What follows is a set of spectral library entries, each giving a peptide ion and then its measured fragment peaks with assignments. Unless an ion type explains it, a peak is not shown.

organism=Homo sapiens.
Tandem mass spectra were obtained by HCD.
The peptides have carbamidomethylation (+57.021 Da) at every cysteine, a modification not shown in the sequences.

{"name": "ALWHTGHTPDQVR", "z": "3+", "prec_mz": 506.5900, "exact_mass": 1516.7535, "peak_list": [[110.072,51.7,"imm H"],[157.133,50.2,"a2"],[158.093,11.0,"y1-NH3"],[159.092,82.8,"imm W"],[175.119,41.0,"y1"],[185.129,8.4,"b2"],[195.088,17.1,"internal GH"],[239.114,21.6,"internal HT"],[278.125,9.5,"internal HTG-H2O"],[296.134,9.3,"internal HTG"],[307.666,22.9,"y5^2"],[324.145,36.5,"internal WH"],[341.146,10.3,"internal PDQ"],[384.234,9.1,"y3-H2O"],[402.246,58.7,"y3"],[417.714,30.7,"y7-H2O^2"],[496.747,14.3,"y9-H2O^2"],[497.249,14.9,"y9-H2O^2+i"],[517.273,22.6,"y4"],[565.280,16.4,"y10-H2O^2"],[565.780,22.8,"y10-H2O^2+i"],[597.299,8.4,"y5-NH3"],[614.325,100.0,"y5"],[715.370,18.3,"y6"],[909.449,12.4,"y8"],[1010.503,11.7,"y9"]]}
Match confidence: 99%

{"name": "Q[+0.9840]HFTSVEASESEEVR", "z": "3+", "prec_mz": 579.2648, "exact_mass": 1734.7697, "peak_list": [[110.072,8.4,"imm H"],[120.081,8.2,"imm F"],[158.093,2.9,"y1-NH3"],[159.076,2.9,"internal AS"],[171.077,3.7,"internal TS-H2O"],[175.119,40.5,"y1"],[189.087,10.8,"internal TS"],[199.072,14.7,"internal SE-H2O"],[217.082,14.4,"internal SE"],[249.098,22.4,"b2-H2O"],[267.110,15.6,"b2"],[274.188,45.2,"y2"],[396.167,7.5,"b3-H2O"],[403.231,22.8,"y3"],[409.188,4.1,"y7-H2O^2"],[414.177,16.2,"b3"],[485.715,2.9,"b9-H2O^2"],[497.217,11.2,"b4-H2O"],[515.227,3.0,"b4"],[532.274,23.3,"y4"],[584.249,19.8,"b5-H2O"],[602.262,10.3,"b5"],[619.305,100.0,"y5"],[683.317,25.9,"b6-H2O"],[701.324,13.1,"b6"],[730.336,10.7,"y6-H2O"],[748.346,26.0,"y6"],[812.357,7.2,"b7-H2O"],[817.372,3.1,"y7-H2O"],[830.374,19.6,"b7"],[835.378,26.4,"y7"],[883.396,3.1,"b8-H2O"],[888.409,4.0,"y8-H2O"],[901.404,7.4,"b8"],[906.418,13.8,"y8"],[1017.445,3.9,"y9-H2O"]]}
Match confidence: 99%

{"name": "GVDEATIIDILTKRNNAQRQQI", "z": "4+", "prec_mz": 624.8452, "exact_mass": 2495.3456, "peak_list": [[101.071,3.5,"imm Q"],[102.055,6.5,"imm E"],[129.102,100.0,"a2"],[132.102,4.2,"y1"],[157.097,25.8,"b2"],[173.092,3.7,"internal AT"],[187.144,11.3,"internal TI-CO"],[215.138,9.6,"internal TI"],[217.082,14.2,"internal DE-CO"],[245.076,27.0,"internal DE"],[272.123,6.8,"b3"],[316.113,9.6,"internal DEA"],[417.163,6.1,"internal DEAT"],[604.349,5.9,"y15^3"],[642.042,3.8,"y16^3"],[675.721,7.1,"y17^3"],[678.876,6.8,"y11^2"],[699.402,11.4,"y18^3"],[735.417,10.6,"y12^2"],[742.416,5.7,"y19^3"],[780.757,11.6,"y20^3"],[791.961,10.5,"y13^2"],[849.472,24.5,"y14^2"],[897.510,3.8,"y15-NH3^2"],[906.015,37.6,"y15^2"],[962.560,15.0,"y16^2"],[1013.083,8.8,"y17^2"],[1048.606,6.5,"y18^2"]]}
Match confidence: 99%

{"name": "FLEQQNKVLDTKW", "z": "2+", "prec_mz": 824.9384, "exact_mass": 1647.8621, "peak_list": [[120.081,54.4,"imm F"],[230.150,42.1,"internal TK"],[233.164,100.0,"a2"],[243.133,12.0,"internal LE"],[261.159,57.8,"b2"],[333.194,45.9,"y2"],[434.236,52.7,"y3"],[549.270,28.0,"y4"],[662.356,20.8,"y5"],[987.541,53.8,"b8"],[1100.627,43.0,"b9"],[1131.621,20.8,"y9"],[1215.638,96.6,"b10"],[1242.661,21.4,"y10-NH3"],[1259.701,14.8,"y10"],[1316.714,33.4,"b11"],[1388.732,50.6,"y11"]]}
Match confidence: 99%